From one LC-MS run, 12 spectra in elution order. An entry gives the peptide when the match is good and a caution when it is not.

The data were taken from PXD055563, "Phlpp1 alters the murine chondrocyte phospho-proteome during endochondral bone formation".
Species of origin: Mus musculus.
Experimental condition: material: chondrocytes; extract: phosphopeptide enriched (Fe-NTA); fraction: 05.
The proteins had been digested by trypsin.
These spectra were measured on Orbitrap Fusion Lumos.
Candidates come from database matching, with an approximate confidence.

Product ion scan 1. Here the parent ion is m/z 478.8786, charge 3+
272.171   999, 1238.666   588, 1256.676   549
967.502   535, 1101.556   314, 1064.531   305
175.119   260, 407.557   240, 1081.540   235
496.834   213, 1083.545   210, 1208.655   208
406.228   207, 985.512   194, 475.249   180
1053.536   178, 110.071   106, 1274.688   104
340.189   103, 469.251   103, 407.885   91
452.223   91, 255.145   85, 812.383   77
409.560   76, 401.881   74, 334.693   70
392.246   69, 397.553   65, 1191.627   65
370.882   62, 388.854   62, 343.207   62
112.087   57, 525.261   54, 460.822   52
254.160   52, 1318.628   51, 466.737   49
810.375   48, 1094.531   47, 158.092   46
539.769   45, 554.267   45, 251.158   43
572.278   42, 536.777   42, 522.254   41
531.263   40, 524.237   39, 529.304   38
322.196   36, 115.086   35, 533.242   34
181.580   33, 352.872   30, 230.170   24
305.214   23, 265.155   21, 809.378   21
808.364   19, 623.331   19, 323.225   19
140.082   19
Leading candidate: (tmtpro)-SHRGS(ph)SS(ph)PR (confidence 0.90)
Precursor mass error: +0.1 ppm
Protein's organism: Mus musculus
Explained peaks: 110.071 imm. H; 112.087 imm. R-17; 158.092 y1-17; 175.119 y1; 254.160 y2-18; 255.145 y2-17; 265.155 b2^2+; 272.171 y2; 305.214 intact tag; 334.693 b3-17^2+; 343.207 b3^2+; 392.246 b1; 406.228 b5-98^2+; 529.304 b2; 533.242 b7-98^2+

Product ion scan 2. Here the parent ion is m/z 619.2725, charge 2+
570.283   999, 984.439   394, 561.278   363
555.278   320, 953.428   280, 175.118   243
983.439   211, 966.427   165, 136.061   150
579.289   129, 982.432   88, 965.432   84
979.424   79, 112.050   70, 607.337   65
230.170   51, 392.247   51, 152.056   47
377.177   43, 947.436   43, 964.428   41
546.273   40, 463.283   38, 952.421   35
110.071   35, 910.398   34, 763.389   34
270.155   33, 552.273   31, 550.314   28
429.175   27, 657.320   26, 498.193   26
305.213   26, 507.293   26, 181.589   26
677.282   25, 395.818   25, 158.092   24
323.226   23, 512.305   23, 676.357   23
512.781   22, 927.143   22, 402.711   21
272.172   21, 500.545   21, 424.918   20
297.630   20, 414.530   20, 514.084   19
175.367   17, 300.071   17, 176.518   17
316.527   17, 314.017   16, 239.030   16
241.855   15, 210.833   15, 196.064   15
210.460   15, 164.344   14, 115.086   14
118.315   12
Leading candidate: (tmtpro)-SASGS(ph)SSDR (confidence 0.55); (tmtpro)-SASGSS(ph)SDR (confidence 0.40)
Same sequence; the site is what is uncertain.
Protein's organism: Mus musculus
Explained peaks (best match): 158.092 y1-17; 175.118 y1; 305.213 intact tag; 377.177 y3; 392.247 b1; 463.283 b2; 550.314 b3; 570.283 p-98^2+; 607.337 b4; 676.357 b5-98; 677.282 y7-98; 763.389 b6-98

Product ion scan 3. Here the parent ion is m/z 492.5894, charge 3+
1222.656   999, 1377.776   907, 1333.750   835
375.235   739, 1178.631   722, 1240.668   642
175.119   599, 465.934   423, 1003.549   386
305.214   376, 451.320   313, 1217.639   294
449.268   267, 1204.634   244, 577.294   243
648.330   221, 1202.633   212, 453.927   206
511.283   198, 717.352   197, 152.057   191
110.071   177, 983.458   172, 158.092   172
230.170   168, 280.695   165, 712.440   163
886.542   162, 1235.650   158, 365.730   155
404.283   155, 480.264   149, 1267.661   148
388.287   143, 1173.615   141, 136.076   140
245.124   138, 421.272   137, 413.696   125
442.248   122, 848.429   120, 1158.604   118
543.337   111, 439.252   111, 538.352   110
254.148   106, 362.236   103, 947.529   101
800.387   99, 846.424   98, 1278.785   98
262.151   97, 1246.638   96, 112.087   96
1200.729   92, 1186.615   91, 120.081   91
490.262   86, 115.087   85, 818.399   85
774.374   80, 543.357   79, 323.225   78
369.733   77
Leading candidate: (tmtpro)-VRTS(ph)ASDLSR (confidence 0.95); (tmtpro)-VRT(ph)SASDLSR (confidence 0.05)
Same sequence; the site is what is uncertain.
Precursor mass error: -0.1 ppm
Protein's organism: Mus musculus
Explained peaks (best match): 112.087 imm. R-17; 158.092 y1-17; 175.119 y1; 245.124 y2-17; 262.151 y2; 280.695 b2^2+; 305.214 intact tag; 365.730 b4-98^2+; 375.235 y3; 404.283 b1; 490.262 y4; 543.357 b2-17; 577.294 y5; 648.330 y6; 717.352 y7-98; 818.399 y8-98; 1003.549 b7-98

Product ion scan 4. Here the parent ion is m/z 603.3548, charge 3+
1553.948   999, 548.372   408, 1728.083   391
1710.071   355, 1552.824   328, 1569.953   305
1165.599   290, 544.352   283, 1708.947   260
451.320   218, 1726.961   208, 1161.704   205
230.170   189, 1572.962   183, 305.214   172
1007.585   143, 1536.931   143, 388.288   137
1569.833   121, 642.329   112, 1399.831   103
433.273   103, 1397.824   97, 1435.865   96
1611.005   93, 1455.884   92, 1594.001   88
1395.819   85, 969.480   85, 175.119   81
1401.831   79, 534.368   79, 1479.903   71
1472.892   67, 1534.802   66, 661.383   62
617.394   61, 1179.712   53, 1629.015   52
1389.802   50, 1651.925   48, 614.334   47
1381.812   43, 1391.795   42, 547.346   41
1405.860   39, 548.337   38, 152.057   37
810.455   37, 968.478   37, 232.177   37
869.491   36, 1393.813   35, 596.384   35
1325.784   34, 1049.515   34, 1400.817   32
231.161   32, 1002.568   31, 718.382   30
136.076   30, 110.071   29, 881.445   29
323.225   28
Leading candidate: (tmtpro)-QVEK(tmtpro)S(ph)PK(tmtpro) (confidence 0.90)
Precursor mass error: -0.0 ppm
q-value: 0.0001
Protein's organism: Mus musculus
Explained peaks: 305.214 intact tag; 433.273 b1; 451.320 y1; 547.346 b4^2+; 548.372 y2; 617.394 y3-98; 661.383 b3

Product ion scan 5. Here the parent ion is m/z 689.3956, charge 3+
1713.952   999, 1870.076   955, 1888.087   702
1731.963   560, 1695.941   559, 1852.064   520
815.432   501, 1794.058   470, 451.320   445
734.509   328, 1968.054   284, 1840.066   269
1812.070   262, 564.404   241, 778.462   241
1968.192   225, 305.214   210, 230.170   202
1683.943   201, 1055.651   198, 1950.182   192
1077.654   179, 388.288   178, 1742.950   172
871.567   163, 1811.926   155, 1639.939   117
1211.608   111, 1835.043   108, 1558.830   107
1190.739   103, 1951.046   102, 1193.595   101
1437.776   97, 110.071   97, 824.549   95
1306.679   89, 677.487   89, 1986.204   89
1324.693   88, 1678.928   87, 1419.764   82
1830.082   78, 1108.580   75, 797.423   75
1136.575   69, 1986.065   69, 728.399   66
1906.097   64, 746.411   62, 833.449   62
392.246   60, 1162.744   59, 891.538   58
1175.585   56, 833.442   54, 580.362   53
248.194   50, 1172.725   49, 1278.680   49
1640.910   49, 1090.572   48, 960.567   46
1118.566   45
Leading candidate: (tmtpro)-SK(tmtpro)PSS(ph)LPTEK(tmtpro) (confidence 0.65); (tmtpro)-SK(tmtpro)PS(ph)SLPTEK(tmtpro) (confidence 0.25)
Same sequence; the site is what is uncertain.
Protein's organism: Mus musculus
Explained peaks (best match): 305.214 intact tag; 392.246 b1; 451.320 y1; 580.362 y2; 778.462 y4; 824.549 b2; 891.538 y5; 960.567 y6-98; 1077.654 b5-98; 1190.739 b6-98

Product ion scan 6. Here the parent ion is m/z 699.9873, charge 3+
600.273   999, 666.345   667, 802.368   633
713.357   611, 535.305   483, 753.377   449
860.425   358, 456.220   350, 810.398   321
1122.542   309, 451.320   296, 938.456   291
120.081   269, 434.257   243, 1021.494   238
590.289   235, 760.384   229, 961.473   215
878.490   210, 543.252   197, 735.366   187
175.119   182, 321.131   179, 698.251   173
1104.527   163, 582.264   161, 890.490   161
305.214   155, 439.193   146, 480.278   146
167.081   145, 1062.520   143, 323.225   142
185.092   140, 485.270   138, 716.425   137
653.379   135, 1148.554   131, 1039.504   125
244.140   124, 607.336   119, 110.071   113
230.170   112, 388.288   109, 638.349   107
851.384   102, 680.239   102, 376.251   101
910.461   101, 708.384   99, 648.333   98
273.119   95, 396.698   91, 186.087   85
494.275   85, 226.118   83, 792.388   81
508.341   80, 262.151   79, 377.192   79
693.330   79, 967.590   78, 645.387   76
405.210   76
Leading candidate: (tmtpro)-ETMSGQTTFLGSPDS(ph)R (confidence 0.95)
Precursor mass error: -0.5 ppm
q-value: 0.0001
Explained peaks: 120.081 imm. F; 167.081 int(SP-18); 175.119 y1; 185.092 int(SP); 186.087 int(GQ); 244.140 y2-98; 273.119 int(SGQ); 305.214 intact tag; 405.210 int(FLGS); 434.257 b1; 456.220 y4-98; 535.305 b2; 543.252 y5-98; 600.273 y6-98; 638.349 a3; 648.333 b3-18; 666.345 b3; 680.239 y6-18; 698.251 y6; 713.357 y7-98; 735.366 b4-18; 753.377 b4; 792.388 b5-18; 810.398 b5; 860.425 y8-98; 910.461 a6; 938.456 b6; 961.473 y9-98; 1021.494 b7-18; 1039.504 b7; 1062.520 y10-98; 1122.542 b8-18

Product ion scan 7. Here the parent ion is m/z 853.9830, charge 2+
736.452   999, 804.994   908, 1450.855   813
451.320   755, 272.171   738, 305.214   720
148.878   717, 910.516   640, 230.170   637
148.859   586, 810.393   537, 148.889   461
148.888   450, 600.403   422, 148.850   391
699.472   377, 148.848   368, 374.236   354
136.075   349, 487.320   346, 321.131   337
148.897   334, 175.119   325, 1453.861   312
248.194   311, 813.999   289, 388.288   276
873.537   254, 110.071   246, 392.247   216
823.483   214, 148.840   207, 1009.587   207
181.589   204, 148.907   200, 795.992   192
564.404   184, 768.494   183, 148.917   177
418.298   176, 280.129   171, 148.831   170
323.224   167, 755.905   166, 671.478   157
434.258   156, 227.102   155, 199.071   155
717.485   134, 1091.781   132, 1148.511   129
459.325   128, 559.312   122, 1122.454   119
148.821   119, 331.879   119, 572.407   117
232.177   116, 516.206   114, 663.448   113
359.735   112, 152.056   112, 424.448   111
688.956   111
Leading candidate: (tmtpro)-S(ph)LLVSSPSTK(tmtpro) (confidence 0.99)
Precursor mass error: +0.1 ppm
Protein's organism: Mus musculus
Explained peaks: 305.214 intact tag; 451.320 y1; 487.320 b2-98; 600.403 b3-98; 699.472 b4-98; 736.452 y4; 804.994 p-98^2+; 823.483 y5; 873.537 b6-98; 910.516 y6; 1009.587 y7

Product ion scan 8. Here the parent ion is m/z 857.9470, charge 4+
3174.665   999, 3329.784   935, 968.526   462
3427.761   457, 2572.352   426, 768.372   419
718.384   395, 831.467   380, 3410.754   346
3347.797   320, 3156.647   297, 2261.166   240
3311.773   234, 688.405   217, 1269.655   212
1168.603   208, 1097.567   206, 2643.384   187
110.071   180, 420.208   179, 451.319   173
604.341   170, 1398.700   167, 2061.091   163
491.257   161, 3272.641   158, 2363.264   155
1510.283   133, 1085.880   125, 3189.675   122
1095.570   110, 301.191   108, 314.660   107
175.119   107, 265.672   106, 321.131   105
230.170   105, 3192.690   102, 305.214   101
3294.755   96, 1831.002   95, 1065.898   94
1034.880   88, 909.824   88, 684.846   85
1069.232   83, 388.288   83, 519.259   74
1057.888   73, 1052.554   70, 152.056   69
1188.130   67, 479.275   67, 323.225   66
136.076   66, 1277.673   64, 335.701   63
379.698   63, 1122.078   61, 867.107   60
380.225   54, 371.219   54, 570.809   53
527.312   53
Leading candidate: (tmtpro)-RS(ph)ASAPTLAETEK(tmtpro)ETAEHLNLAGTSR (confidence 0.99)
Precursor mass error: -0.1 ppm
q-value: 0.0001
Protein's organism: Mus musculus
Explained peaks: 110.071 imm. H; 175.119 y1; 265.672 b2-98^2+; 301.191 b3-98^2+; 305.214 intact tag; 314.660 b2^2+; 380.225 b5-98^2+; 420.208 b5-18^2+; 479.275 b7-98^2+; 491.257 y5; 519.259 b7-18^2+; 604.341 y6; 684.846 b10^2+; 688.405 b4-98; 718.384 y7; 768.372 b4-18; 831.467 y8; 968.526 y9; 1095.570 y17^2+; 1097.567 y10; 1122.078 b15-18^2+; 1168.603 b8; 1269.655 y12; 1277.673 y21-18^2+; 1398.700 y13; 1831.002 y14; 2061.091 y16; 2261.166 b15; 2363.264 b17-98; 2572.352 y21; 2643.384 y22

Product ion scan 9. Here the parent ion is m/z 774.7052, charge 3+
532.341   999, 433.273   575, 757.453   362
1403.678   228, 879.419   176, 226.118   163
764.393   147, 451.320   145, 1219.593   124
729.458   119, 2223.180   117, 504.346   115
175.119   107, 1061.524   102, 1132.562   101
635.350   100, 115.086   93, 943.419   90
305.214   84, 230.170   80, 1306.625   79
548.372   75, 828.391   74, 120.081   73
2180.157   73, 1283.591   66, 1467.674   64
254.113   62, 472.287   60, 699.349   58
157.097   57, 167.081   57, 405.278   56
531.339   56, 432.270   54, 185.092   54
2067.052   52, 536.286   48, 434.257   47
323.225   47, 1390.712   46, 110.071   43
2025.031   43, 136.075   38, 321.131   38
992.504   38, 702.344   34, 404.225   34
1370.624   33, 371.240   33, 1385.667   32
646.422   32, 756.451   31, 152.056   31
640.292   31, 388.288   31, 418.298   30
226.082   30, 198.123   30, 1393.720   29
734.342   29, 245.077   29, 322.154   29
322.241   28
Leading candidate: (tmtpro)-QVPQPSSAS(ph)LDEYTLM(ox)R (confidence 0.55); (tmtpro)-QVPQPSS(ph)ASLDEYTLM(ox)R (confidence 0.30); (tmtpro)-QVPQPS(ph)SASLDEYTLM(ox)R (confidence 0.10)
Same sequence; the site is what is uncertain.
Protein's organism: Mus musculus
Explained peaks (best match): 136.075 imm. Y; 157.097 int(PS-28); 167.081 int(PS-18); 175.119 y1; 185.092 int(PS); 198.123 int(PQ-28); 226.118 int(PQ); 245.077 int(DE); 305.214 intact tag; 322.154 y2; 371.240 y3-64; 405.278 a1; 433.273 b1; 472.287 y4-64; 504.346 a2; 532.341 b2; 536.286 y4; 635.350 y5-64; 699.349 y5; 729.458 a4; 734.342 y13-98^2+; 757.453 b4; 764.393 y6-64; 828.391 y6; 879.419 y7-64; 943.419 y7; 992.504 y8-64; 1283.591 y11-98; 1370.624 y12-98; 1467.674 y13-98

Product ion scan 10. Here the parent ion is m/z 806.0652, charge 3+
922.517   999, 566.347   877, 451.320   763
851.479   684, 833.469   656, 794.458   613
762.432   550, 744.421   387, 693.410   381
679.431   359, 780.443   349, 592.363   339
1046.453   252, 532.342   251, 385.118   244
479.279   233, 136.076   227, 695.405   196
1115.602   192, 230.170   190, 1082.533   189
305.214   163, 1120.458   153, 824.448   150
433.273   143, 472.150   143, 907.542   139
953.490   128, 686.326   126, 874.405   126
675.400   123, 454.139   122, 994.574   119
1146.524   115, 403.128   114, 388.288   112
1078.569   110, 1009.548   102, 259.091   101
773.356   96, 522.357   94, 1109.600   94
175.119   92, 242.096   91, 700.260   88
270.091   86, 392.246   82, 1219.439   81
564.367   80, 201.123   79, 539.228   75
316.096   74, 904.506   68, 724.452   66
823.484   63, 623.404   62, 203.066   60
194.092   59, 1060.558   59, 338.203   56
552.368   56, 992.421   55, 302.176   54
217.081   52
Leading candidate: (tmtpro)-SSITSAASS(ph)MDSLDIDK(tmtpro) (confidence 0.95)
Precursor mass error: +0.0 ppm
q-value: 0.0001
Protein's organism: Mus musculus
Explained peaks: 201.123 int(SI); 203.066 int(DS); 305.214 intact tag; 392.246 b1; 451.320 y1; 479.279 b2; 564.367 a3; 566.347 y2; 592.363 b3; 675.400 b4-18; 679.431 y3; 693.410 b4; 762.432 b5-18; 780.443 b5; 794.458 y4; 823.484 a6; 833.469 b6-18; 851.479 b6; 904.506 b7-18; 907.542 y5; 922.517 b7; 994.574 y6; 1009.548 b8; 1078.569 b9-98; 1109.600 y7

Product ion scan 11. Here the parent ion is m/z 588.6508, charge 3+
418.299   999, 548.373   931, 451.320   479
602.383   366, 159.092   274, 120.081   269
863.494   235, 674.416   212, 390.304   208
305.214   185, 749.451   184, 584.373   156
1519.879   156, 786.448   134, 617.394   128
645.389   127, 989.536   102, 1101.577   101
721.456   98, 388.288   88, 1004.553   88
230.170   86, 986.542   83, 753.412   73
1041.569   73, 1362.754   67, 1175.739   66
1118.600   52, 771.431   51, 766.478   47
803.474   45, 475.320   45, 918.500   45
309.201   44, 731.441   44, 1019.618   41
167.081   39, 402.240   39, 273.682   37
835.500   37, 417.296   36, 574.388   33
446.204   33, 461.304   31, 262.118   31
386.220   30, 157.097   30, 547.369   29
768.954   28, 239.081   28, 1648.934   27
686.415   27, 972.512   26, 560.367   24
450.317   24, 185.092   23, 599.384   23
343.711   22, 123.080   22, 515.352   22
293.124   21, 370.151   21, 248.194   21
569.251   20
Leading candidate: (tmtpro)-LPSFNWS(ph)PK(tmtpro) (confidence 0.99)
Precursor mass error: +0.1 ppm
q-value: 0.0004
Protein's organism: Mus musculus
Explained peaks: 120.081 imm. F; 157.097 int(PS-28); 159.092 imm. W; 167.081 int(PS-18); 185.092 int(PS); 262.118 int(FN); 305.214 intact tag; 309.201 y3-98^2+; 390.304 a1; 402.240 y4-98^2+; 418.299 b1; 446.204 int(PSFN); 451.320 y1; 515.352 b2; 548.373 y2; 574.388 a3; 584.373 b3-18; 602.383 b3; 617.394 y3-98; 721.456 a4; 731.441 b4-18; 749.451 b4; 803.474 y4-98; 835.500 a5; 863.494 b5; 1118.600 b7-98

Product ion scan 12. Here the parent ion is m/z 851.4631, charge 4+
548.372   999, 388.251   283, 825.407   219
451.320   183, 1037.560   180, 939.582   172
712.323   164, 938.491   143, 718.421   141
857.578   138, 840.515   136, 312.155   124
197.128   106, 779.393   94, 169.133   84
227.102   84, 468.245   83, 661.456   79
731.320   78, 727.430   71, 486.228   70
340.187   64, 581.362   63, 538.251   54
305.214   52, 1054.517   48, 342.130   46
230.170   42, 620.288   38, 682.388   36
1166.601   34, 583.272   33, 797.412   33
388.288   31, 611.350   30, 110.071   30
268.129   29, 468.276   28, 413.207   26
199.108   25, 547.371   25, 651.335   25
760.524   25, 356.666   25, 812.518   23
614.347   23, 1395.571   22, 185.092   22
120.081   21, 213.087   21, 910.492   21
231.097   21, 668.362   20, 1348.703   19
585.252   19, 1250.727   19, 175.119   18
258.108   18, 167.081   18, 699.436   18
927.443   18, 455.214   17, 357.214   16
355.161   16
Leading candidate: (tmtpro)-T(ph)PELIVPVDPELQPSTSTEQPVIPK(tmtpro) (confidence 0.99)
Precursor mass error: +0.0 ppm
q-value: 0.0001
Protein's organism: Mus musculus
Explained peaks: 167.081 int(PS-18); 169.133 int(VP-28); 185.092 int(PS); 197.128 int(VP); 199.108 int(PE-28); 213.087 int(DP); 227.102 int(PE); 231.097 int(TE); 258.108 int(EQ); 305.214 intact tag; 312.155 int(PVD); 340.187 int(PEL); 342.130 int(DPE); 355.161 int(EQP); 451.320 y1; 455.214 int(DPEL); 468.245 int(PELQ); 486.228 b1; 538.251 int(PVDPE); 548.372 y2; 614.347 b3-98; 651.335 int(PVDPEL); 661.456 y3; 712.323 b3; 727.430 b4-98; 760.524 y4; 797.412 a4; 825.407 b4; 840.515 b5-98; 857.578 y5; 910.492 a5; 938.491 b5; 939.582 b6-98; 1037.560 b6; 1250.727 b9-98; 1348.703 b9